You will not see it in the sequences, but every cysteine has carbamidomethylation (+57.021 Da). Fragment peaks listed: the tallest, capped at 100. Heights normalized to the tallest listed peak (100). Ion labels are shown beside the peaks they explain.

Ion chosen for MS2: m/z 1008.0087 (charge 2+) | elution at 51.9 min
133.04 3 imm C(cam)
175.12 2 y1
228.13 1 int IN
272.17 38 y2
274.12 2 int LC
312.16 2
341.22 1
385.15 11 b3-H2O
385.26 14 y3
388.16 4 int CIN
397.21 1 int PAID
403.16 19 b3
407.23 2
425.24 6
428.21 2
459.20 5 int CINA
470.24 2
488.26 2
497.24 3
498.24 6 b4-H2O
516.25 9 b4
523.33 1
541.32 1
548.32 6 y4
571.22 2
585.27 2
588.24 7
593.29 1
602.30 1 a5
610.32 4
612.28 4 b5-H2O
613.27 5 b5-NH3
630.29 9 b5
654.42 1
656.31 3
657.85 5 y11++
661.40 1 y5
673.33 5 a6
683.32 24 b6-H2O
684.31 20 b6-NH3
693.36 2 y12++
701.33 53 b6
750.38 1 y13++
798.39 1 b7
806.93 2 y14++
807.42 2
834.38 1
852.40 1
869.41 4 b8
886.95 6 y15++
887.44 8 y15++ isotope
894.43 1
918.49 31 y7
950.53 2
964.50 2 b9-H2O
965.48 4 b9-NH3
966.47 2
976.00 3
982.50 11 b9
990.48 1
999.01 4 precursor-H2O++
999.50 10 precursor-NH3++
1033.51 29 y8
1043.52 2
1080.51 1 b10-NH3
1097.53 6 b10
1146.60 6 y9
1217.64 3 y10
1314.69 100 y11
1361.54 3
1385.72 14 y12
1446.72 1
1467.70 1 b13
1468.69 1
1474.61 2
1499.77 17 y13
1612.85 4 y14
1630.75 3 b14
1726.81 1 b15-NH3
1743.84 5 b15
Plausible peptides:
1. ELCINAPAIDPCLYIPR (99%)
Molecular formula: C89H143N23O26S2 | Monoisotopic mass: 2014.0016 Da | Share of listed intensity explained: 89% | Backbone bonds with an ion: 14 of 16 | Measured neutral mass: 2014.003 Da

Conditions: Experimental condition: run type: standard. Acquired with HCD fragmentation. Sample: chemically synthesised peptides.